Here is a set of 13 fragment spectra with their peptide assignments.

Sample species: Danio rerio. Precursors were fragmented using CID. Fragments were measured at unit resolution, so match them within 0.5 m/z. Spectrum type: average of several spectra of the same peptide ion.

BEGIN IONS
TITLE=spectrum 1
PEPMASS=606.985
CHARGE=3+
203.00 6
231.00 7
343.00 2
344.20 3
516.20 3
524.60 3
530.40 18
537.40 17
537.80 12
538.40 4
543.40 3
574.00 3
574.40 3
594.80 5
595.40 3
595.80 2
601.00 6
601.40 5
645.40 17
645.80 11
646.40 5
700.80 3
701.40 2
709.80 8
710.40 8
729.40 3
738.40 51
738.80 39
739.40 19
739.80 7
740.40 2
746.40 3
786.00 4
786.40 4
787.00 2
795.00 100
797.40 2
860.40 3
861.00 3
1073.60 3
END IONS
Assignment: VMLGETDPFASKPGTIR - very high, 99%
Backbone bonds with an ion: 8 of 16
Peak assignments:
| m/z | ion |
|---|---|
| 543.40 | y5 |
| 1073.60 | y10 |
| 537.40 | y10(2+) |
| 594.80 | y11(2+) |
| 645.40 | y12(2+) |
| 709.80 | y13(2+) |
| 738.40 | y14(2+) |
| 795.00 | y15(2+) |
| 860.40 | y16(2+) |
| 231.00 | b2 |
| 344.20 | b3 |
| 530.40 | b5 |
| 746.40 | b7 |

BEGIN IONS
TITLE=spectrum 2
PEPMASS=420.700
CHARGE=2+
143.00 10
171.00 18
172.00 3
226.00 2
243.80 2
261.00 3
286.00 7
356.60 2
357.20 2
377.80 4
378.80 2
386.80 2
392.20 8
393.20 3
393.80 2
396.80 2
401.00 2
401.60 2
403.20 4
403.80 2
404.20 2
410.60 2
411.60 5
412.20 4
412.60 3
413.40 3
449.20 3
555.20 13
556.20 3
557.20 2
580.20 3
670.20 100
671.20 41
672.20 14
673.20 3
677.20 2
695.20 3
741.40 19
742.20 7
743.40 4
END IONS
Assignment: VADYMNK - very high, 99%
Backbone bonds with an ion: 5 of 6
Peak assignments:
| m/z | ion |
|---|---|
| 261.00 | y2 |
| 392.20 | y3 |
| 555.20 | y4 |
| 670.20 | y5 |
| 741.40 | y6 |
| 171.00 | b2 |
| 286.00 | b3 |
| 449.20 | b4 |
| 580.20 | b5 |
| 677.20 | b6-NH3 |
| 143.00 | a2 |
| 393.20 | y3+i |
| 556.20 | y4+i |
| 671.20 | y5+i |

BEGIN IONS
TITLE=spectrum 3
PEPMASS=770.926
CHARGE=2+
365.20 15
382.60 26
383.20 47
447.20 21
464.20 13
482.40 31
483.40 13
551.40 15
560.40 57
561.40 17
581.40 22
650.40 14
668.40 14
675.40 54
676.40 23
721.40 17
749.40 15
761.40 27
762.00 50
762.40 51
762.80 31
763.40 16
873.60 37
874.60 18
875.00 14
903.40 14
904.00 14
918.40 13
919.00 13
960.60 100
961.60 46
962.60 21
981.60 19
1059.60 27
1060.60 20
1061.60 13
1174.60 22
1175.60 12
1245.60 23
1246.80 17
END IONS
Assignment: RLLVVSTPDNGNQK - high, 90%
Backbone bonds with an ion: 6 of 13
Peak assignments:
| m/z | ion |
|---|---|
| 560.40 | y5 |
| 675.40 | y6 |
| 873.60 | y8 |
| 960.60 | y9 |
| 1059.60 | y10 |
| 383.20 | b3 |
| 482.40 | b4 |
| 581.40 | b5 |
| 668.40 | b6 |
| 981.60 | b9 |
| 365.20 | b3-H2O |
| 650.40 | b6-H2O |
| 762.40 | parent-H2O(2+) |
| 483.40 | b4+i |
| 561.40 | y5+i |
| 676.40 | y6+i |
| 874.60 | y8+i |
| 961.60 | y9+i |
| 1060.60 | y10+i |

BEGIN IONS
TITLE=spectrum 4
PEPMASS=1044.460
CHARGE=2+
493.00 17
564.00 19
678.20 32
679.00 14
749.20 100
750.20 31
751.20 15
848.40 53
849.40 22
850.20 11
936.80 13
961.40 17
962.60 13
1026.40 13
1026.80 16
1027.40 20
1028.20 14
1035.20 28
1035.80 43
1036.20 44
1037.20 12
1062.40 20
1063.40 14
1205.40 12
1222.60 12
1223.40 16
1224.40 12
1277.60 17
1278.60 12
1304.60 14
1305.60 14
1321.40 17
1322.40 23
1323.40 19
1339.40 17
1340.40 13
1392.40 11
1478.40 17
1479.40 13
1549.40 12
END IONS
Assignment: TNC[Carbamidomethyl]YASNSQTLVANAC[Carbamidomethyl]EGK - very high, 99%
Backbone bonds with an ion: 11 of 18
Peak assignments:
| m/z | ion |
|---|---|
| 493.00 | y4 |
| 564.00 | y5 |
| 678.20 | y6 |
| 749.20 | y7 |
| 848.40 | y8 |
| 961.40 | y9 |
| 1062.40 | y10 |
| 1277.60 | y12 |
| 1478.40 | y14 |
| 1549.40 | y15 |
| 936.80 | y17(2+) |
| 1026.40 | b9 |
| 1339.40 | b12 |
| 1223.40 | b11-NH3 |
| 1321.40 | b12-H2O |
| 1322.40 | b12-NH3 |
| 1392.40 | b13-H2O |
| 1035.80 | parent-H2O(2+) |
| 1036.20 | parent-NH3(2+) |
| 750.20 | y7+i |
| 849.40 | y8+i |
| 962.60 | y9+i |
| 1063.40 | y10+i |
| 1224.40 | b11-NH3+i |
| 1278.60 | y12+i |
| 1323.40 | b12-NH3+i |
| 1340.40 | b12+i |
| 1479.40 | y14+i |

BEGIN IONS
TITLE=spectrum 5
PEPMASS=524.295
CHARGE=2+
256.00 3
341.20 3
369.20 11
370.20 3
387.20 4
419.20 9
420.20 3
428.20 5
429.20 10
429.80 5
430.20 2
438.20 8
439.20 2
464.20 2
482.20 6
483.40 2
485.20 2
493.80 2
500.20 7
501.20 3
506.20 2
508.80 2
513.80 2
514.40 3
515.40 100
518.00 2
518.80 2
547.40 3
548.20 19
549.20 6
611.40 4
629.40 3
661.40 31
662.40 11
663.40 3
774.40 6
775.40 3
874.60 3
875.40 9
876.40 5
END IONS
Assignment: TATIIEPFR - very high, 99%
Backbone bonds with an ion: 5 of 8
Peak assignments:
| m/z | ion |
|---|---|
| 419.20 | y3 |
| 548.20 | y4 |
| 661.40 | y5 |
| 774.40 | y6 |
| 875.40 | y7 |
| 438.20 | y7(2+) |
| 387.20 | b4 |
| 500.20 | b5 |
| 629.40 | b6 |
| 429.20 | y7-H2O(2+) |
| 256.00 | b3-H2O |
| 369.20 | b4-H2O |
| 482.20 | b5-H2O |
| 611.40 | b6-H2O |
| 515.40 | parent-H2O(2+) |
| 370.20 | b4-H2O+i |
| 420.20 | y3+i |
| 483.40 | b5-H2O+i |
| 501.20 | b5+i |
| 549.20 | y4+i |
| 662.40 | y5+i |
| 775.40 | y6+i |
| 876.40 | y7+i |

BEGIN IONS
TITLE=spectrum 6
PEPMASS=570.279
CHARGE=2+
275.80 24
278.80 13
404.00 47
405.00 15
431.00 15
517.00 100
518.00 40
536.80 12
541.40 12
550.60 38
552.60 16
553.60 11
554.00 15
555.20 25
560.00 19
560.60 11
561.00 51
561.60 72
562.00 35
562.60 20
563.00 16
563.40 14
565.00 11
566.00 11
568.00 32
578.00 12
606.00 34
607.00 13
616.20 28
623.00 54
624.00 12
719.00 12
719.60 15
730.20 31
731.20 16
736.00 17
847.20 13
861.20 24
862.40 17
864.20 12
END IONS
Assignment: YDMNVLQTR - very high, 99%
Backbone bonds with an ion: 6 of 8
Peak assignments:
| m/z | ion |
|---|---|
| 275.80 | y2 |
| 404.00 | y3 |
| 517.00 | y4 |
| 616.20 | y5 |
| 730.20 | y6 |
| 861.20 | y7 |
| 431.00 | y7(2+) |
| 278.80 | b2 |
| 623.00 | b5 |
| 736.00 | b6 |
| 864.20 | b7 |
| 606.00 | b5-NH3 |
| 719.00 | b6-NH3 |
| 847.20 | b7-NH3 |
| 561.00 | parent-H2O(2+) |
| 405.00 | y3+i |
| 518.00 | y4+i |
| 607.00 | b5-NH3+i |
| 624.00 | b5+i |
| 731.20 | y6+i |

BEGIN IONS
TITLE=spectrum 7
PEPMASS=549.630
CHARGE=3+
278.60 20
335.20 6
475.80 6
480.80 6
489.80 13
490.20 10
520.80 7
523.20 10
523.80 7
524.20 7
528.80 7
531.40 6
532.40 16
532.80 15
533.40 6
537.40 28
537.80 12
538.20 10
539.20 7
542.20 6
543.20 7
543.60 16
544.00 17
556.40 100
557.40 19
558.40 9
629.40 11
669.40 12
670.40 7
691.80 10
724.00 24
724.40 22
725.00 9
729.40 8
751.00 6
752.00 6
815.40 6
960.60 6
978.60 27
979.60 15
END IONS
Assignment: SLSGGQVADYIPQLAK - high, 90%
Backbone bonds with an ion: 6 of 15
Peak assignments:
| m/z | ion |
|---|---|
| 556.40 | y5 |
| 669.40 | y6 |
| 335.20 | y6(2+) |
| 724.00 | y14(2+) |
| 629.40 | b7 |
| 815.40 | b9 |
| 978.60 | b10 |
| 489.80 | b10(2+) |
| 751.00 | b15(2+) |
| 480.80 | b10-H2O(2+) |
| 537.40 | b11-H2O(2+) |
| 544.00 | parent-H2O(3+) |
| 557.40 | y5+i |
| 979.60 | b10+i |

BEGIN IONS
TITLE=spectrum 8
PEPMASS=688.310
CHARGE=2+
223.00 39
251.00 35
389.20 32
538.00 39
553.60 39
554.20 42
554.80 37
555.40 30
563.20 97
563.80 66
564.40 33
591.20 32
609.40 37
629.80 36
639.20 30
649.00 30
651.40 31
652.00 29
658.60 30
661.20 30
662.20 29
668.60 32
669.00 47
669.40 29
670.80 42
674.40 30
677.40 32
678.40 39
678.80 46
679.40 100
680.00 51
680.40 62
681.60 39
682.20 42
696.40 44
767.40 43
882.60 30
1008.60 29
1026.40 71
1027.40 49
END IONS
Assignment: SYVGSDAGTFTDR - very high, 99%
Backbone bonds with an ion: 6 of 12
Peak assignments:
| m/z | ion |
|---|---|
| 639.20 | y5 |
| 696.40 | y6 |
| 767.40 | y7 |
| 882.60 | y8 |
| 1026.40 | y10 |
| 563.20 | y11(2+) |
| 251.00 | b2 |
| 609.40 | b6 |
| 1008.60 | y10-H2O |
| 389.20 | b4-H2O |
| 223.00 | a2 |
| 679.40 | parent-H2O(2+) |
| 1027.40 | y10+i |

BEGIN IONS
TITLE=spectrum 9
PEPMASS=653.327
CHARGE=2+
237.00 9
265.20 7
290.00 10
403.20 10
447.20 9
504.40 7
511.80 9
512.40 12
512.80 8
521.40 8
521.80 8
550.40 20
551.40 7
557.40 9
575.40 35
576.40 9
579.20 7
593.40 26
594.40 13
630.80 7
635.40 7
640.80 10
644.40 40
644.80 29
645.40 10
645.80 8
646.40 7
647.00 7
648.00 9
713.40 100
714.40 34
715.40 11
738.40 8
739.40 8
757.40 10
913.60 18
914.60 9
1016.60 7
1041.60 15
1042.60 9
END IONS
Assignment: TYQTVYFLDR - very high, 99%
Backbone bonds with an ion: 6 of 9
Peak assignments:
| m/z | ion |
|---|---|
| 290.00 | y2 |
| 403.20 | y3 |
| 550.40 | y4 |
| 713.40 | y5 |
| 913.60 | y7 |
| 1041.60 | y8 |
| 521.40 | y8(2+) |
| 265.20 | b2 |
| 593.40 | b5 |
| 1016.60 | b8 |
| 575.40 | b5-H2O |
| 738.40 | b6-H2O |
| 739.40 | b6-NH3 |
| 237.00 | a2 |
| 644.40 | parent-H2O(2+) |
| 551.40 | y4+i |
| 594.40 | b5+i |
| 714.40 | y5+i |
| 914.60 | y7+i |
| 1042.60 | y8+i |

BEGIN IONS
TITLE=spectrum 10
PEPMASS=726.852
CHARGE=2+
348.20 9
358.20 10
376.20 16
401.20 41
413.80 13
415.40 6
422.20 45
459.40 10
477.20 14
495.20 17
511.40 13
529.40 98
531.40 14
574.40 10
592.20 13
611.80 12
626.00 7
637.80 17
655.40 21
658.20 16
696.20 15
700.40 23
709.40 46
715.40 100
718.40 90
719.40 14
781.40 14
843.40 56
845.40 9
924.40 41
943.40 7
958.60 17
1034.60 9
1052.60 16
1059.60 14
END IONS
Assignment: [Acetyl]-TSYTDKGEKPER - very high, 99%
Backbone bonds with an ion: 9 of 11
Peak assignments:
| m/z | ion |
|---|---|
| 401.20 | y3 |
| 529.40 | y4 |
| 658.20 | y5 |
| 715.40 | y6 |
| 358.20 | y6(2+) |
| 843.40 | y7 |
| 422.20 | y7(2+) |
| 958.60 | y8 |
| 1059.60 | y9 |
| 611.80 | y10(2+) |
| 655.40 | y11(2+) |
| 495.20 | b4 |
| 924.40 | b8 |
| 1052.60 | b9 |
| 511.40 | y4-H2O |
| 376.20 | b3-H2O |
| 477.20 | b4-H2O |
| 592.20 | b5-H2O |
| 1034.60 | b9-H2O |

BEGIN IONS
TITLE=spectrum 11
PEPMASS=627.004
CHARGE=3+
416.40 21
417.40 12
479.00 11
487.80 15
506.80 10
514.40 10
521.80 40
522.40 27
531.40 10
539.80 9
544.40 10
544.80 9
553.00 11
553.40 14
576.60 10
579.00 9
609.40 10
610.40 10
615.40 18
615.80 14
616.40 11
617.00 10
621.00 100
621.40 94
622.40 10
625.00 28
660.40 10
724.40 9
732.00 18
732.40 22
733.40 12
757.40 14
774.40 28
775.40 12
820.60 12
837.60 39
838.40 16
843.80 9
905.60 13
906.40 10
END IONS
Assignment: RKPLNIDHMNEDKLR - very high, 99%
Backbone bonds with an ion: 7 of 14
Peak assignments:
| m/z | ion |
|---|---|
| 416.40 | y3 |
| 531.40 | y4 |
| 660.40 | y5 |
| 774.40 | y6 |
| 905.60 | y7 |
| 521.80 | y8(2+) |
| 609.40 | b5 |
| 837.60 | b7 |
| 487.80 | b8(2+) |
| 553.40 | b9(2+) |
| 610.40 | b10(2+) |
| 732.40 | b12(2+) |
| 514.40 | y4-NH3 |
| 621.00 | parent-H2O(3+) |
| 775.40 | y6+i |
| 838.40 | b7+i |

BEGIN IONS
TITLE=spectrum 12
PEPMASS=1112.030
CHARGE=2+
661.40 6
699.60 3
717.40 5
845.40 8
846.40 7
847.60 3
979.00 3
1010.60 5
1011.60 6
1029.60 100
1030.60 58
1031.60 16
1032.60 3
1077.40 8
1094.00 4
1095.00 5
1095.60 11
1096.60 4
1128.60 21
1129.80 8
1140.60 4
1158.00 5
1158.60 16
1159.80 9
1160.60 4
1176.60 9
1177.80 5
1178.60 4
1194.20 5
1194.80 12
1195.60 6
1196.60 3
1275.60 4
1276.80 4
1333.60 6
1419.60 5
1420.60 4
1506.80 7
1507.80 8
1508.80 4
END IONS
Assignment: SPSSTSGLSSGFVPSPSPSQSSR - high, 90%
Backbone bonds with an ion: 6 of 22
Peak assignments:
| m/z | ion |
|---|---|
| 661.40 | y6 |
| 845.40 | y8 |
| 1029.60 | y10 |
| 1128.60 | y11 |
| 1275.60 | y12 |
| 1506.80 | y15 |
| 717.40 | b8 |
| 1095.60 | b12 |
| 1194.80 | b13 |
| 1176.60 | b13-H2O |
| 1030.60 | y10+i |
| 1096.60 | b12+i |
| 1507.80 | y15+i |

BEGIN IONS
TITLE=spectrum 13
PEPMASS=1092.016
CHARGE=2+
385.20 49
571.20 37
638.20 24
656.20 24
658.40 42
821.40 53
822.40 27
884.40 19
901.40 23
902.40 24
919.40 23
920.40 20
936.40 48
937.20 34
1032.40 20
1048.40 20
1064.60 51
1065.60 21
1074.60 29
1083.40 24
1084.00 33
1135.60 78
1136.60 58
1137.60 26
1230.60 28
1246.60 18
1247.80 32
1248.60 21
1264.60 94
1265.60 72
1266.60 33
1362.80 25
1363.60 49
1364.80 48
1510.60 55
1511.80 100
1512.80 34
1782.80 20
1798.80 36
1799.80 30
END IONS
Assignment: VGSSENVFVEAQDYSGEPLR - very high, 99%
Backbone bonds with an ion: 10 of 19
Peak assignments:
| m/z | ion |
|---|---|
| 385.20 | y3 |
| 571.20 | y5 |
| 658.40 | y6 |
| 821.40 | y7 |
| 936.40 | y8 |
| 1064.60 | y9 |
| 1135.60 | y10 |
| 1264.60 | y11 |
| 1363.60 | y12 |
| 1510.60 | y13 |
| 919.40 | b9 |
| 1048.40 | b10 |
| 1247.80 | b12 |
| 1362.80 | b13 |
| 1798.80 | b17 |
| 1246.60 | y11-H2O |
| 656.20 | b7-NH3 |
| 901.40 | b9-H2O |
| 902.40 | b9-NH3 |
| 1230.60 | b12-NH3 |
| 1084.00 | parent-NH3(2+) |
| 822.40 | y7+i |
| 1065.60 | y9+i |
| 1136.60 | y10+i |
| 1265.60 | y11+i |
| 1799.80 | b17+i |